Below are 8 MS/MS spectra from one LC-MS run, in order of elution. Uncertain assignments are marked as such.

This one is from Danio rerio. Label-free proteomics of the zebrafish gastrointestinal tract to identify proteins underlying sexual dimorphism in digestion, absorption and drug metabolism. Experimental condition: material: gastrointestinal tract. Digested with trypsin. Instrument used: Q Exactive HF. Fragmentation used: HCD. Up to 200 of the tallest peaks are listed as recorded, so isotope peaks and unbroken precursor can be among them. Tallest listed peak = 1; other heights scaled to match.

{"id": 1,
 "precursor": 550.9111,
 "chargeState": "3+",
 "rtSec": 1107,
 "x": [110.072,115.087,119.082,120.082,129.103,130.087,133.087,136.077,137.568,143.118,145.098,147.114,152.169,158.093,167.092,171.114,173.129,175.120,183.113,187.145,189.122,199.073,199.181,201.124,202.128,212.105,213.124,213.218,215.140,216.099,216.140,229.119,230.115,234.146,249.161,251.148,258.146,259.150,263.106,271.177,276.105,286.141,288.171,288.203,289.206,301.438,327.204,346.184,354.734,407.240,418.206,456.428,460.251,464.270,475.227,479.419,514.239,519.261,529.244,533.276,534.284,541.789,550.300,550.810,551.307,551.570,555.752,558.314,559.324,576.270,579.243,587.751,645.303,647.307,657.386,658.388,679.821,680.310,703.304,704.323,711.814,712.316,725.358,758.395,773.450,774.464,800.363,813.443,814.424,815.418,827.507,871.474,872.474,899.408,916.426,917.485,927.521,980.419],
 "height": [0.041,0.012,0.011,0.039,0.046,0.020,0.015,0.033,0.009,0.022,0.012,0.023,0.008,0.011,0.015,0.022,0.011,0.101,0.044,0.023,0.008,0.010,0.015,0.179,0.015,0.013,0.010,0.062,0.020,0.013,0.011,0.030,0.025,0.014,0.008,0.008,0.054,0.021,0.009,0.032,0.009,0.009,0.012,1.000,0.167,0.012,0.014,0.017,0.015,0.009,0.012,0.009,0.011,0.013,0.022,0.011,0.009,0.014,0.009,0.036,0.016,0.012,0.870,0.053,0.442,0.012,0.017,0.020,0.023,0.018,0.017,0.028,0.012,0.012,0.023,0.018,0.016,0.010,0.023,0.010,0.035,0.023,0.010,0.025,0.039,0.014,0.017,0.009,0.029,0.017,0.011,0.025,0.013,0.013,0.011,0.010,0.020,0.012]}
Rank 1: DLTFH(cam)GEM(ox)QTENR - low or DLTFHGEM(ox)QTE(cam)NR - very low or DLTFHGE(cam)M(ox)QTENR - very low
The doubt is over which residue is modified.
Fragment annotation (top candidate): 110.072 = imm. H | 120.082 = imm. F | 158.093 = y1-NH3 | 175.120 = y1 | 201.124 = a2 | 202.128 = a2 M+1 | 229.119 = b2 | 418.206 = y3 | 519.261 = y4 | 555.752 = y9-CH4SO++ | 579.243 = y9-NH3++ | 587.751 = y9++ | 647.307 = y5 | 703.304 = y11-NH3++ | 711.814 = y11++ | 712.316 = y11++ M+1 | 980.419 = y8

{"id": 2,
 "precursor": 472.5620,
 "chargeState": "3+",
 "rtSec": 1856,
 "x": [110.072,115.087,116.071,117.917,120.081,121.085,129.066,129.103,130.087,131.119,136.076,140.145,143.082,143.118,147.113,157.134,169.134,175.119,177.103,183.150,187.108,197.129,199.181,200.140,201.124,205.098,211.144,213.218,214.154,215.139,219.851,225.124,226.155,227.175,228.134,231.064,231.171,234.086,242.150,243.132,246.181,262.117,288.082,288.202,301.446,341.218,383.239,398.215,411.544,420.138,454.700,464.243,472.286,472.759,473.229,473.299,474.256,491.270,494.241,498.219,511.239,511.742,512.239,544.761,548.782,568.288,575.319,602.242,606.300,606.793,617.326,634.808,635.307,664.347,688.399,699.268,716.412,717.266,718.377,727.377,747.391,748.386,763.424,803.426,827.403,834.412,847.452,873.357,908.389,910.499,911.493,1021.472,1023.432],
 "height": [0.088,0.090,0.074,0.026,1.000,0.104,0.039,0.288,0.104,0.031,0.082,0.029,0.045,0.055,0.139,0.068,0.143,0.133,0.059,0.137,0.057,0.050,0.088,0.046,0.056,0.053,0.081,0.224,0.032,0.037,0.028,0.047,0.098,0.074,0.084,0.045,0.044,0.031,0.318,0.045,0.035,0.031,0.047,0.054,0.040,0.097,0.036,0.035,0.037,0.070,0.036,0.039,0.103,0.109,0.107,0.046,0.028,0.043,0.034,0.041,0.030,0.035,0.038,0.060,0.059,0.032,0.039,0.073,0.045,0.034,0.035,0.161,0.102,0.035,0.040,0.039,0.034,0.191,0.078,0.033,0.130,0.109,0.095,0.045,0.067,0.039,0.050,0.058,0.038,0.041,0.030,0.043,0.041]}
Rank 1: FGDDAFSH(cam)VHVK - moderate or FGDDAFSHVH(cam)VK - very low
The doubt is over which residue is modified.
Fragment annotation (top candidate): 110.072 = imm. H | 120.081 = imm. F | 121.085 = imm. F M+1 | 129.103 = y1-H2O | 130.087 = y1-NH3 | 147.113 = y1 | 177.103 = a2 | 205.098 = b2 | 246.181 = y2 | 288.082 = internal GDD | 383.239 = y3 | 491.270 = y8++ | 548.782 = y9++ | 606.300 = y10++ | 634.808 = y11++ | 635.307 = y11++ M+1 | 763.424 = y6 | 910.499 = y7

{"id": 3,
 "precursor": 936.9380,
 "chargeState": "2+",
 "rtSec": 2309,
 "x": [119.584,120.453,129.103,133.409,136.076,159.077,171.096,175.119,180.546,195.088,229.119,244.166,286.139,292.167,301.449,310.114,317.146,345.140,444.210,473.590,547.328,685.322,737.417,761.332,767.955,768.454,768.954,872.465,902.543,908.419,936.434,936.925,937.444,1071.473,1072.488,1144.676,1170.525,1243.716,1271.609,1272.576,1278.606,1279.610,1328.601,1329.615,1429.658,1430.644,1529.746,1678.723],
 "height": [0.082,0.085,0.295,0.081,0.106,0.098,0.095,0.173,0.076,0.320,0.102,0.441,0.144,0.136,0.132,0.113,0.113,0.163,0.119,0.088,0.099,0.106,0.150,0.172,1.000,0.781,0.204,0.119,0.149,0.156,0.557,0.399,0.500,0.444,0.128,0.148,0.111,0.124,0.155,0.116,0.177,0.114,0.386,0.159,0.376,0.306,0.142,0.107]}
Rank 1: GTGEVTGTVYFNQEGE(cam)K - low or GTGEVTGTVYFNQE(cam)GEK - very low
The doubt is over which residue is modified.
Fragment annotation (top candidate): 129.103 = y1-H2O | 136.076 = imm. Y | 159.077 = b2 | 286.139 = internal GEV | 317.146 = a4 | 345.140 = b4 | 444.210 = b5 | 685.322 = b8-H2O | 761.332 = y6 | 908.419 = y7 | 1071.473 = y8 | 1170.525 = y9 | 1271.609 = y10 | 1328.601 = y11 | 1329.615 = y11 M+1 | 1429.658 = y12

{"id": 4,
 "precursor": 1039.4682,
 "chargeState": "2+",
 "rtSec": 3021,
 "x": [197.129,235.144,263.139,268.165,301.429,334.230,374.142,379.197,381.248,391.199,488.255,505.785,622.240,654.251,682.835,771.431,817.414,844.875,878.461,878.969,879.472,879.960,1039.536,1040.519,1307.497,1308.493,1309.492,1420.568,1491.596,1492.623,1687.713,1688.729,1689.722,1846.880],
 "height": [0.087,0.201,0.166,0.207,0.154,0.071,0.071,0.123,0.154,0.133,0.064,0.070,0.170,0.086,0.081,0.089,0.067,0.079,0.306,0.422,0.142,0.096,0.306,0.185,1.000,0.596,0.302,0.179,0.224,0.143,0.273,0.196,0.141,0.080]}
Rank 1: YVQPVALPNGC(cam)AADGT(-h2o)M(ox)C(cam)R - very low
Fragment annotation: 197.129 = internal PV | 235.144 = a2 | 263.139 = b2 | 268.165 = internal PVA | 381.248 = internal PVAL | 391.199 = b3 | 488.255 = b4 | 622.240 = y5 | 654.251 = y12++ | 771.431 = b7 | 1307.497 = y12 | 1308.493 = y12 M+1 | 1309.492 = y12 M+2 | 1420.568 = y13 | 1491.596 = y14 | 1687.713 = y16 | 1688.729 = y16 M+1 | 1689.722 = y16 M+2

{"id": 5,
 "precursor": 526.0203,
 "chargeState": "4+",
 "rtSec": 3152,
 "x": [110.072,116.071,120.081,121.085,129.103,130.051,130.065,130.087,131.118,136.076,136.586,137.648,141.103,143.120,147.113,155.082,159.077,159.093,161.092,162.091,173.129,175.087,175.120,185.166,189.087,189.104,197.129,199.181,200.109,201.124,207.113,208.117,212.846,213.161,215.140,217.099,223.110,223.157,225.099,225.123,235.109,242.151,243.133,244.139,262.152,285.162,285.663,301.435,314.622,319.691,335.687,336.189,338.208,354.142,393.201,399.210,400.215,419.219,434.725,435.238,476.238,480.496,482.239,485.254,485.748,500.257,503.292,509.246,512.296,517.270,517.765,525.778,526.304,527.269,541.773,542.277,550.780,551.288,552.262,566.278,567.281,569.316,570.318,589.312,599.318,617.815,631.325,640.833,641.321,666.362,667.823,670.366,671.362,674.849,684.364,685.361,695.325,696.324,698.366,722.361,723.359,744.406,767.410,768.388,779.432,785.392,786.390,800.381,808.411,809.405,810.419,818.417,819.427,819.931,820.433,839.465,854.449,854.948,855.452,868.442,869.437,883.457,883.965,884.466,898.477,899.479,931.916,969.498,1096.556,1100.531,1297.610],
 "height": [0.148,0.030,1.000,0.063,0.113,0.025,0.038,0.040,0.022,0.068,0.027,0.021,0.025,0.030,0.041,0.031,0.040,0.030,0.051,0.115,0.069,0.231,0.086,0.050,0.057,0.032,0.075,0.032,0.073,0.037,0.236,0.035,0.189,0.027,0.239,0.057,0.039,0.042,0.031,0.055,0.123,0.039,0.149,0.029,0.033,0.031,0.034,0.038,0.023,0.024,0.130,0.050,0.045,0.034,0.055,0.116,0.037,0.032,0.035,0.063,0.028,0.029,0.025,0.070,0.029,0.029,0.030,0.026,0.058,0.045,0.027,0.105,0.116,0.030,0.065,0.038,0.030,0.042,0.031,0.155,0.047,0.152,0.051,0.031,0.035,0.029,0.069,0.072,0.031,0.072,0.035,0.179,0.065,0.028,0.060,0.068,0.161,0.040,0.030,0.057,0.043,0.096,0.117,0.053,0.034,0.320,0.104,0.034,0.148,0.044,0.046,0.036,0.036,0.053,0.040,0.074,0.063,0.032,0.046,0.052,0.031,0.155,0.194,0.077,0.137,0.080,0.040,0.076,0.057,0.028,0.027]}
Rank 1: FSTGANRP(ox)GIWIDTGIHSR - very low or FSTGANRPGIW(ox)IDTGIHSR - very low or FSTGANRPGIW(ox)IDTGLHSR - very low
Fragment annotation (top candidate): 110.072 = imm. H | 120.081 = imm. F | 121.085 = imm. F M+1 | 159.077 = internal TG | 159.093 = imm. W | 161.092 = internal ST-CO | 175.120 = y1 | 189.087 = internal ST | 200.109 = y3++ | 207.113 = a2 | 208.117 = a2 M+1 | 217.099 = b2-H2O | 225.099 = internal HS | 235.109 = b2 | 244.139 = y2-H2O | 262.152 = y2 | 285.162 = y5++ | 335.687 = y6++ | 336.189 = y6++ M+1 | 393.201 = y7++ | 399.210 = y3 | 400.215 = y3 M+1 | 500.257 = b10-H2O++ | 512.296 = y4 | 569.316 = y5 | 570.318 = y5 M+1 | 589.312 = y16+++ | 599.318 = y10++ | 670.366 = y6 | 684.364 = y12++ | 785.392 = y7 | 786.390 = y7 M+1 | 810.419 = y14-H2O++ | 883.457 = y16++ | 883.965 = y16++ M+1 | 884.466 = y16++ M+2 | 898.477 = y8 | 899.479 = y8 M+1

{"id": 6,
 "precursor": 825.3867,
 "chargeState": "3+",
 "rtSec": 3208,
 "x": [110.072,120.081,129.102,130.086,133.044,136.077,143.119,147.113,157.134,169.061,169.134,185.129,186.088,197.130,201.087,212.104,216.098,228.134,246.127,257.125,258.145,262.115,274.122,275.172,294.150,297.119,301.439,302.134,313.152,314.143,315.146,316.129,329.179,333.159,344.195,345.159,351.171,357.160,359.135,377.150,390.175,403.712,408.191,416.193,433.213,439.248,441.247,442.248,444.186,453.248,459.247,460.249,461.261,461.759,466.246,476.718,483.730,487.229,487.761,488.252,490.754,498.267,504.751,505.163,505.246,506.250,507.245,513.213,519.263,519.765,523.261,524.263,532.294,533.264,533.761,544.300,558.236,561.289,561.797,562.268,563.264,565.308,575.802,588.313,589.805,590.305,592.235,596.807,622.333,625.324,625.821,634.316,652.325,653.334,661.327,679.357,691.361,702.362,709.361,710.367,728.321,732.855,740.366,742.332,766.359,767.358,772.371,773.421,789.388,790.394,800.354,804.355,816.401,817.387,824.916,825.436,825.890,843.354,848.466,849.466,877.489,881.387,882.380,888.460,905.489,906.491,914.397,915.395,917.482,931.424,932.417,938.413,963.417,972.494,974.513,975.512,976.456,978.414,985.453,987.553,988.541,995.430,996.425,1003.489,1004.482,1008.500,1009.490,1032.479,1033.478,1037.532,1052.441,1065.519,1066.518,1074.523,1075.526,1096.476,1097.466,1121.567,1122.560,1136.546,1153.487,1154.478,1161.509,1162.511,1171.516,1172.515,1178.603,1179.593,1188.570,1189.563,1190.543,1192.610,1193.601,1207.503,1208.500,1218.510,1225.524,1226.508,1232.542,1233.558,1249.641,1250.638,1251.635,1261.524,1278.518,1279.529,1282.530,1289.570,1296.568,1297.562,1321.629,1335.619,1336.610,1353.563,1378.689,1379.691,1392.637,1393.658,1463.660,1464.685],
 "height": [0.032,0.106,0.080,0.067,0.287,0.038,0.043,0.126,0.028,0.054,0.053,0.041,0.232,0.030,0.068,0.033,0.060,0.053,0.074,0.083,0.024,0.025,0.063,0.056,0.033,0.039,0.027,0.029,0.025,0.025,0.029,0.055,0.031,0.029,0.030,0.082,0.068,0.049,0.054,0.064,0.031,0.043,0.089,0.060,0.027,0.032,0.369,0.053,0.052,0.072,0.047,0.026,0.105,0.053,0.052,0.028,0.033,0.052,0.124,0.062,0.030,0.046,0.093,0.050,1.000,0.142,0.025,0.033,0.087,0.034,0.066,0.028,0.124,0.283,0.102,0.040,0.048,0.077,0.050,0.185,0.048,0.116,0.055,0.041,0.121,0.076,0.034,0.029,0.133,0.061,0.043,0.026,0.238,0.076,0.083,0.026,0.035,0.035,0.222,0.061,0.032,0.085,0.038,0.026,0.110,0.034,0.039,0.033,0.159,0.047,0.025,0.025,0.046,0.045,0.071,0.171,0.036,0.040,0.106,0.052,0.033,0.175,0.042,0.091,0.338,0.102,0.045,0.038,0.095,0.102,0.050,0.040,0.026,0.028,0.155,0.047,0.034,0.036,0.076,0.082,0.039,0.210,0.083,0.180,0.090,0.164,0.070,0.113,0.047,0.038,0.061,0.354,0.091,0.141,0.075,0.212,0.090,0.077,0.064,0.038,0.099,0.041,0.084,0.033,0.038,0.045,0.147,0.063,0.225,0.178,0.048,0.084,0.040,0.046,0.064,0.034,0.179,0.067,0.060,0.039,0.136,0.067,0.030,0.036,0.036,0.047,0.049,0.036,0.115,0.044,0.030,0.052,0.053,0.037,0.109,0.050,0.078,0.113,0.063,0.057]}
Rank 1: INTH(cam)VSPVC(cam)LAETNDNFPGGM(ox)K - moderate
Fragment annotation: 110.072 = imm. H | 120.081 = imm. F | 129.102 = y1-H2O | 130.086 = y1-NH3 | 133.044 = imm. C(cam) | 147.113 = y1 | 157.134 = internal LA-CO | 169.134 = internal PV-CO | 185.129 = internal LA | 197.130 = internal PV | 201.087 = internal AE | 212.104 = internal PGG | 216.098 = internal NT | 228.134 = b2 | 246.127 = internal C(cam)L-CO | 274.122 = internal C(cam)L | 294.150 = y2 | 302.134 = internal AET | 329.179 = b3 | 333.159 = y3-H2O | 344.195 = y4-CH4SO | 345.159 = internal C(cam)LA | 351.171 = y3 | 357.160 = internal PVC(cam) | 377.150 = internal DNF | 403.712 = b7++ | 408.191 = y4 | 416.193 = internal NFPG | 441.247 = y5-CH4SO | 442.248 = y5-CH4SO M+1 | 453.248 = b8++ | 505.246 = y5 | 506.250 = y5 M+1 | 523.261 = b4 | 524.263 = b4 M+1 | 533.264 = b9++ | 533.761 = b9++ M+1 | 588.313 = y6-CH4SO | 589.805 = b10++ | 590.305 = b10++ M+1 | 622.333 = b5 | 625.324 = b11++ | 625.821 = b11++ M+1 | 691.361 = b6-H2O | 702.362 = y7-CH4SO | 709.361 = b6 | 710.367 = b6 M+1 | 740.366 = b13++ | 766.359 = y7 | 767.358 = y7 M+1 | 789.388 = b7-NH3 | 790.394 = b7-NH3 M+1 | 817.387 = y8-CH4SO | 877.489 = a8 | 881.387 = y8 | 888.460 = b8-NH3 | 905.489 = b8 | 906.491 = b8 M+1 | 931.424 = y9-CH4SO | 976.456 = y18++ | 985.453 = b17++ | 995.430 = y9 | 996.425 = y9 M+1 | 1032.479 = y10-CH4SO | 1033.478 = y10-CH4SO M+1 | 1065.519 = b9 | 1066.518 = b9 M+1 | 1096.476 = y10 | 1172.515 = y21-NH3++ | 1178.603 = b10 | 1207.503 = y11-H2O | 1208.500 = y11-NH3 | 1225.524 = y11 | 1249.641 = b11 | 1250.638 = b11 M+1 | 1251.635 = b11 M+2 | 1279.529 = y12-NH3 | 1296.568 = y12 | 1297.562 = y12 M+1 | 1378.689 = b12 | 1379.691 = b12 M+1

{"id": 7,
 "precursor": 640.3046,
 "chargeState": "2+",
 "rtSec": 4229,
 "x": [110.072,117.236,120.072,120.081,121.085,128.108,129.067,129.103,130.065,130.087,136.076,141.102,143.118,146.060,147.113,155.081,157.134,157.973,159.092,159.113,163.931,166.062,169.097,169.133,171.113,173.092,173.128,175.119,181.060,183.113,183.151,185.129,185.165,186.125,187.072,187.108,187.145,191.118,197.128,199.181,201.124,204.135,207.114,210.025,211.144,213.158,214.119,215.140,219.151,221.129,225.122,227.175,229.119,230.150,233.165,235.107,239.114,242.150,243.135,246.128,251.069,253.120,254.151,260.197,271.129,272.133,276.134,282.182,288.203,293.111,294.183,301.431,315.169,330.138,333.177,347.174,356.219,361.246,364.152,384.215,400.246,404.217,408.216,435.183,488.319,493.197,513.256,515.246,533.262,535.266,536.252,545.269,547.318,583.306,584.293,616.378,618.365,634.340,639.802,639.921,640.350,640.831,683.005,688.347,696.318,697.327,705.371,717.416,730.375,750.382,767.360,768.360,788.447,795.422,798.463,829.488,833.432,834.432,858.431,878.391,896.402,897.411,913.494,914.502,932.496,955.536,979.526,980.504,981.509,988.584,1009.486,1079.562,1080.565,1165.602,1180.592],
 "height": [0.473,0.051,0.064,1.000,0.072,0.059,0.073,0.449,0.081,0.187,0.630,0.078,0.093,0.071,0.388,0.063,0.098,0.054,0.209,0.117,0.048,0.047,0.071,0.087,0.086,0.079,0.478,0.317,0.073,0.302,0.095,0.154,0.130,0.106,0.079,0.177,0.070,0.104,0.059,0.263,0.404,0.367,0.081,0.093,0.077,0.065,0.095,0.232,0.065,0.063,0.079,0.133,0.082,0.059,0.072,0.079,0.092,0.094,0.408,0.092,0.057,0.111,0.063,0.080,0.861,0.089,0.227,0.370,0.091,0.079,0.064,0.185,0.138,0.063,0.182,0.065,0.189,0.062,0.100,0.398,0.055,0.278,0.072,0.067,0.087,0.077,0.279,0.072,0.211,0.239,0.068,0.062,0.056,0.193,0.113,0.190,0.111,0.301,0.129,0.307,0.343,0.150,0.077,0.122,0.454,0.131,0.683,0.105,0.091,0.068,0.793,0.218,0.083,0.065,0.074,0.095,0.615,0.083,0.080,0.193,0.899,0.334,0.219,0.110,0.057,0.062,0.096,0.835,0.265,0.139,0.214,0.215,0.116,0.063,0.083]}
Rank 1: (fo)-ELLEAYEAEGK - high
Fragment annotation: 129.103 = y1-H2O | 130.087 = y1-NH3 | 136.076 = imm. Y | 147.113 = y1 | 186.125 = y2-H2O | 187.108 = y2-NH3 | 204.135 = y2 | 243.135 = a2 | 253.120 = b2-H2O | 271.129 = b2 | 272.133 = b2 M+1 | 315.169 = y3-H2O | 333.177 = y3 | 356.219 = a3 | 364.152 = internal EAY | 384.215 = b3 | 404.217 = y4 | 493.197 = internal EAYE | 513.256 = b4 | 515.246 = y5-H2O | 533.262 = y5 | 584.293 = b5 | 696.318 = y6 | 697.327 = y6 M+1 | 767.360 = y7 | 768.360 = y7 M+1 | 878.391 = y8-H2O | 896.402 = y8 | 897.411 = y8 M+1 | 1009.486 = y9

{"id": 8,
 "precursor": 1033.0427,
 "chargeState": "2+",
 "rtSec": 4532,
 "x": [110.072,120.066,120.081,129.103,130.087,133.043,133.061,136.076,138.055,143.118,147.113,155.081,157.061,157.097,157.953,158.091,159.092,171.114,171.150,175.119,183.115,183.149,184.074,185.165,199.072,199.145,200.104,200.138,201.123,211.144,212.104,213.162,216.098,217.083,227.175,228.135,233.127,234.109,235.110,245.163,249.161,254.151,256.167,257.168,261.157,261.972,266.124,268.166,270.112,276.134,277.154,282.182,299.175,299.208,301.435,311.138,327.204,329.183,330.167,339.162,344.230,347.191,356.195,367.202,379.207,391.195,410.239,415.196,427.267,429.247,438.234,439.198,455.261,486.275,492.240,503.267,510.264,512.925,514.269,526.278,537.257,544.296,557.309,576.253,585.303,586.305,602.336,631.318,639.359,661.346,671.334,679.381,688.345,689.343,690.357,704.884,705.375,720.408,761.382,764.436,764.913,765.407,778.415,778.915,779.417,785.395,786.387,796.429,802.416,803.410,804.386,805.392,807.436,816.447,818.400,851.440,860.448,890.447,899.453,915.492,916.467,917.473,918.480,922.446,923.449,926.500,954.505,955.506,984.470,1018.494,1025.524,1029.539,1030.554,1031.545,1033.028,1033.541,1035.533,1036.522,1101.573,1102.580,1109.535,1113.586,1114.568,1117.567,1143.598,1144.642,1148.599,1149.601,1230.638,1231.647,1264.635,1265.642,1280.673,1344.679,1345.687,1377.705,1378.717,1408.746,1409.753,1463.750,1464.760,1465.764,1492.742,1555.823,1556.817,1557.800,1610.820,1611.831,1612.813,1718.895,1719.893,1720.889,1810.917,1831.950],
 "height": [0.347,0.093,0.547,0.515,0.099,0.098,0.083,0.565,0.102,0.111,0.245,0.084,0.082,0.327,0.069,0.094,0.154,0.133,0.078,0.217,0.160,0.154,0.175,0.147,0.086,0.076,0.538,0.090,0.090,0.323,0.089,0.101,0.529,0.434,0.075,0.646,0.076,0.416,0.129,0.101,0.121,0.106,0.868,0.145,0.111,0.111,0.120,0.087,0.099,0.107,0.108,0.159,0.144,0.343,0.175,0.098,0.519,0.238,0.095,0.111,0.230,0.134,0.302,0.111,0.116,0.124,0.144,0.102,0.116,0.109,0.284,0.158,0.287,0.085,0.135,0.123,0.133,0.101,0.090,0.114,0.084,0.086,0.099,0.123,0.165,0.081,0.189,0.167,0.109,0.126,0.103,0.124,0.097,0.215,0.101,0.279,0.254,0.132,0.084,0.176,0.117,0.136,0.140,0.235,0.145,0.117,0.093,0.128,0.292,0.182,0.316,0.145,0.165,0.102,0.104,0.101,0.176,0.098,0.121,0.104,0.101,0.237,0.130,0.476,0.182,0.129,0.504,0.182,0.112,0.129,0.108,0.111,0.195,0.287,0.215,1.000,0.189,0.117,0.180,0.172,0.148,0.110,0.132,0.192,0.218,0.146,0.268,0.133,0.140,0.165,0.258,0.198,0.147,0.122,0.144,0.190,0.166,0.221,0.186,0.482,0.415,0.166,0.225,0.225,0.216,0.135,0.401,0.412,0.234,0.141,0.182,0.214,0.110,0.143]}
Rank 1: VGVAQFSDILLHQFYLNT - very high
Fragment annotation: 110.072 = imm. H | 120.066 = y1 | 120.081 = imm. F | 129.103 = a2 | 136.076 = imm. Y | 143.118 = internal VA-CO | 157.097 = b2 | 171.114 = internal VA | 200.104 = internal AQ | 200.138 = internal LN-CO | 216.098 = y2-H2O | 217.083 = y2-NH3 | 227.175 = internal IL | 228.135 = internal LN | 234.109 = y2 | 235.110 = y2 M+1 | 249.161 = internal YL-CO | 256.167 = b3 | 257.168 = b3 M+1 | 266.124 = internal HQ | 276.134 = internal QF | 277.154 = internal YL | 299.208 = a4 | 311.138 = internal FY | 327.204 = b4 | 329.183 = y3-H2O | 330.167 = y3-NH3 | 347.191 = y3 | 356.195 = internal GVAQ | 379.207 = internal LHQ | 391.195 = internal YLN | 427.267 = a5 | 438.234 = b5-NH3 | 439.198 = internal QFY | 455.261 = b5 | 492.240 = y4-H2O | 510.264 = y4 | 526.278 = internal LHQF | 576.253 = internal HQFY | 585.303 = b6-NH3 | 586.305 = b6-NH3 M+1 | 602.336 = b6 | 704.884 = b13++ | 778.415 = b14++ | 778.915 = b14++ M+1 | 779.417 = b14++ M+2 | 785.395 = y6 | 786.387 = b8-H2O | 804.386 = b8 | 805.392 = b8 M+1 | 851.440 = b15-NH3++ | 899.453 = b9-H2O | 917.473 = b9 | 918.480 = b9 M+1 | 922.446 = y7 | 923.449 = y7 M+1 | 1018.494 = y8-NH3 | 1030.554 = b10 | 1035.533 = y8 | 1148.599 = y9 | 1149.601 = y9 M+1 | 1408.746 = b13 | 1409.753 = b13 M+1 | 1463.750 = y12 | 1464.760 = y12 M+1 | 1465.764 = y12 M+2 | 1555.823 = b14 | 1556.817 = b14 M+1 | 1610.820 = y13 | 1611.831 = y13 M+1 | 1718.895 = b15 | 1719.893 = b15 M+1 | 1720.889 = y14-H2O | 1831.950 = b16